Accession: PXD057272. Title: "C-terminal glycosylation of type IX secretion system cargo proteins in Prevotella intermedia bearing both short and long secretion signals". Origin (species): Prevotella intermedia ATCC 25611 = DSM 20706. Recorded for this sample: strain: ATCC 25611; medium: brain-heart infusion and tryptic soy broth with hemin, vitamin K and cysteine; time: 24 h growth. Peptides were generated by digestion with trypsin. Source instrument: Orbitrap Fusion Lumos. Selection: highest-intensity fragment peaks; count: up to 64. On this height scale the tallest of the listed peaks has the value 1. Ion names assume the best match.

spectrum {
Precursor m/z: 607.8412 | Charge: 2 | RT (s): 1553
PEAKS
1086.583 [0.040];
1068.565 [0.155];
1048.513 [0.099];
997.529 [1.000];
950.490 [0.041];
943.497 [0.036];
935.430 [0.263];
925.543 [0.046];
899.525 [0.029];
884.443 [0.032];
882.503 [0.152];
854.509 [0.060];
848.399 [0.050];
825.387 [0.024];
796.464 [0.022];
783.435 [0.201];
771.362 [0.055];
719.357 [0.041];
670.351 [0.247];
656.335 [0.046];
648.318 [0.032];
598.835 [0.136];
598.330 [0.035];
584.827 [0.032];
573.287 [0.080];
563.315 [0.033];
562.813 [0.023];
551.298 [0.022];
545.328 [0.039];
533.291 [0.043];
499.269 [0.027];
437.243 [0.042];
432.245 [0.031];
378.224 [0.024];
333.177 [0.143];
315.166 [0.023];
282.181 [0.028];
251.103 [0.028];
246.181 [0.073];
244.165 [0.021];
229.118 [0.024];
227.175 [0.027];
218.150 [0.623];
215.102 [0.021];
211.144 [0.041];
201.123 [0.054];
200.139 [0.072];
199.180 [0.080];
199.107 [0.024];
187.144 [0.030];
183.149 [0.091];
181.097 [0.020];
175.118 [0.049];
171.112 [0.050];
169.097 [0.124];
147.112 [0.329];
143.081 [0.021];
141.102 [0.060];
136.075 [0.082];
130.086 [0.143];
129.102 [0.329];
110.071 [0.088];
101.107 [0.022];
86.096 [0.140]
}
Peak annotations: 997.529 [b9]; 218.150 [y2]; 129.102 [y1-H2O]; 147.112 [y1]; 670.351 [b6]; 783.435 [b7]; 1068.565 [b10]; 882.503 [b8]; 333.177 [y3]; 130.086 [y1-NH3]; 86.096 [Imm-L/I]; 598.835 [parent-H2O++]; 199.180 [a2]; 200.139 [y2-H2O]; 854.509 [a8]; 201.123 [y2-NH3]; 437.243 [y8++]; 545.328 [y5]; 432.245 [y4]; 227.175 [b2]; 499.269 [b9++]; 229.118 [internal ID]; 315.166 [y3-H2O]; 101.107 [Imm-K]; 551.298 [y10++]; 215.102 [internal VD]
Candidate peptides:
  IIDRGDIVDAK 0.99
PTMs: none; Explained intensity: 68%; Bond coverage: 8 of 10; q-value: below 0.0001; Order not fixed by the main ion series: R4-D6
Apparently also in the isolation window: APISEADATDVK (2+), giving 169.097 [b2]; 246.181 [y2]; 282.181 [b3]; 533.291 [y5]; 648.318 [y6]; 719.357 [y7]; 848.399 [y8]; 935.430 [y9]; 1048.513 [y10]